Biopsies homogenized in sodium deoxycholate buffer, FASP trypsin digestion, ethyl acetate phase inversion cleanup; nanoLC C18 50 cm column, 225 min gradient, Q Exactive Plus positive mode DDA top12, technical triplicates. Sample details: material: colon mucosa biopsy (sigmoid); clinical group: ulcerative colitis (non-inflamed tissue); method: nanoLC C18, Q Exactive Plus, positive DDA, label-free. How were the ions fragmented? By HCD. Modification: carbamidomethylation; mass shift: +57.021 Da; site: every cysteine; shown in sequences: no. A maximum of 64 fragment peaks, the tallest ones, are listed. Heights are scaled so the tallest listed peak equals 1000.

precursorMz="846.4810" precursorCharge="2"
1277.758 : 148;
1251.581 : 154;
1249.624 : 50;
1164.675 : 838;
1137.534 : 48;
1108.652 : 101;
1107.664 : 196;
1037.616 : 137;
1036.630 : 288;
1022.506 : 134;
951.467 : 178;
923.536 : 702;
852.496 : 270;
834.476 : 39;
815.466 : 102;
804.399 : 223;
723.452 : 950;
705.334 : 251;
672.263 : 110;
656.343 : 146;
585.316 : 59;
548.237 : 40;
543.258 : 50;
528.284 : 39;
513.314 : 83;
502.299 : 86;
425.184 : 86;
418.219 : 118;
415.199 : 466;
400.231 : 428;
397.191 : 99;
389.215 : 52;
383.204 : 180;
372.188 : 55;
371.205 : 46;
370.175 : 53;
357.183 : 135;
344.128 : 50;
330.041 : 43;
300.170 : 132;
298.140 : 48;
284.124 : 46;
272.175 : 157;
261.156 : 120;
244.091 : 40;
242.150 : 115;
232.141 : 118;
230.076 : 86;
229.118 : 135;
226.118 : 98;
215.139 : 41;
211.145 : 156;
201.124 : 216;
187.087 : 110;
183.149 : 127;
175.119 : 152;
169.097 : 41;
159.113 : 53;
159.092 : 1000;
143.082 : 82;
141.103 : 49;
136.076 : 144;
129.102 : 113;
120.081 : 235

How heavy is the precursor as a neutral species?
Applying (m/z − 1.00728) × 2 yields 1690.947 Da.

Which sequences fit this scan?
DIWIGAIAEPLLPGAR, very strong

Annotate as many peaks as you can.
W immonium at 159.092, y1+ at 175.119, internal-PL-CO at 183.149, a2+ at 201.124, internal-PL at 211.145, internal-PGA at 226.118, b2+ at 229.118, internal-IGA at 242.150, internal-IW-CO at 272.175, internal-AEP at 298.140, internal-IW at 300.170, y4-NH3+ at 383.204, b3-H2O+ at 397.191, y4+ at 400.231, b3+ at 415.199, y5+ at 513.314, b4+ at 528.284, b6+ at 656.343, y7+ at 723.452, y8+ at 852.496, y9+ at 923.536, y11+ at 1107.664, y12+ at 1164.675, y13+ at 1277.758